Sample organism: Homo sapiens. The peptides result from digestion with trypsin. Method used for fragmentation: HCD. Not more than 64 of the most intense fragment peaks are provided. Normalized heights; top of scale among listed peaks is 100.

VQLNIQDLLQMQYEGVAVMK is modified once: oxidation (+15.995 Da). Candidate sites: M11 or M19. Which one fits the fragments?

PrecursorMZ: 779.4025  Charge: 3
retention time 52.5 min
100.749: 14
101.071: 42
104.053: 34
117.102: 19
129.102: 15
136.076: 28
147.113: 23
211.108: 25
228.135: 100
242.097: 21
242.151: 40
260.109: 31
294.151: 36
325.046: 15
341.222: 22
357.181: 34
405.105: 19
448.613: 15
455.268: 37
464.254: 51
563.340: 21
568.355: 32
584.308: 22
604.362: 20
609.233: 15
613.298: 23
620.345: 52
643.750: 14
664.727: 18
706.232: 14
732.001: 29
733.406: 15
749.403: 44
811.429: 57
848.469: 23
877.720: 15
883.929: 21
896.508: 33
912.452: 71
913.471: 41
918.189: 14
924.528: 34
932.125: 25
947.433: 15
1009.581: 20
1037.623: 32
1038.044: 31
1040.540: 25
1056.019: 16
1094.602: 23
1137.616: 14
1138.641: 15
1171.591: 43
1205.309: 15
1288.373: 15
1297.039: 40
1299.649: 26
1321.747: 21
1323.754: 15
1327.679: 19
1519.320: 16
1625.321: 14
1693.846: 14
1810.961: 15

The ion evidence from y4 at 464.254, y6 at 620.345 and y8 at 912.452 matches a modified M19 and not a modification on M11. The position is M19, as in VQLNIQDLLQMQYEGVAVM[Oxidation]K.

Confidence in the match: firm
Peak identities: 101.071 is immonium Q; 104.053 is immonium M; 129.102 is y1-H2O; 136.076 is immonium Y; 147.113 is y1; 211.108 is b2-NH3; 228.135 is b2; 294.151 is y2; 341.222 is b3; 357.181 is internal IQD; 455.268 is b4; 464.254 is y4; 568.355 is b5; 620.345 is y6; 811.429 is b7; 912.452 is y8; 924.528 is b8